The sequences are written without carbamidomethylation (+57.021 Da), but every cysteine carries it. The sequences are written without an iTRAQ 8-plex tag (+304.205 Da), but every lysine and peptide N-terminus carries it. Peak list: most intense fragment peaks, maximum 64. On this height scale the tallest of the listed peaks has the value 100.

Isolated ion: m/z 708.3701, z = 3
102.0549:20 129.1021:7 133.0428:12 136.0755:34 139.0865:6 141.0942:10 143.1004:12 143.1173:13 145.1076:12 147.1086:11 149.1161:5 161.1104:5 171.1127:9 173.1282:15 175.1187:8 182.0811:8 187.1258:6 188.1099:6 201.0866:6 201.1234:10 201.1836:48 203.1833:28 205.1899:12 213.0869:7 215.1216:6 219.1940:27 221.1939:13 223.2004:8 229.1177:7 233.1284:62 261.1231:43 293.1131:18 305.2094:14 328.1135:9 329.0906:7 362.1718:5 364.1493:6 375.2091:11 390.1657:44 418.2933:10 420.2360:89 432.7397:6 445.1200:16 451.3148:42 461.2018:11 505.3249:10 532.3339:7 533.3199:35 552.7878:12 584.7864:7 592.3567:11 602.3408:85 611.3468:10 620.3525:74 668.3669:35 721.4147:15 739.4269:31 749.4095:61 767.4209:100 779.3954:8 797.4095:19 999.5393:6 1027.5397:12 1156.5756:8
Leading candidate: DLSFPYEAVEGCK
Match probability: 99%
Other contenders: none
PTMs: only the fixed ones | Monoisotopic mass: 2122.0866 Da | Precursor error: +0.9 ppm | Matched intensity: 73% | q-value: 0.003 | Observed mass: 2122.088 Da | Order not shown by the fragments: P5-Y6, A8-V9
Peak assignments: E immonium at 102.0549, C(cam) immonium at 133.0428, Y immonium at 136.0755, internal AV-CO at 143.1173, internal AV at 171.1127, internal LS-CO at 173.1282, internal EA at 201.0866, internal LS at 201.1234, internal VE at 229.1177, internal PY-CO at 233.1284, internal PY at 261.1231, internal YE at 293.1131, whole tag at 305.2094, internal YEA at 364.1493, internal PYE at 390.1657, b1+ at 420.2360, y1+ at 451.3148, internal PYEA at 461.2018, a2+ at 505.3249, b2+ at 533.3199, a3+ at 592.3567, b3-H2O+ at 602.3408, y2+ at 611.3468, b3+ at 620.3525, y3+ at 668.3669, a4+ at 739.4269, b4-H2O+ at 749.4095, b4+ at 767.4209, y4-H2O+ at 779.3954, y4+ at 797.4095, a6+ at 999.5393, b6+ at 1027.5397, b7+ at 1156.5756

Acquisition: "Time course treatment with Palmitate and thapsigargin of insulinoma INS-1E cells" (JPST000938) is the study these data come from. Sample source (organism): Rattus rattus. Sample conditions: material: INS-1E insulinoma cells; strain: INS-1E. The enzyme used for digestion was trypsin. Instrument: LTQ Orbitrap Velos, HCD.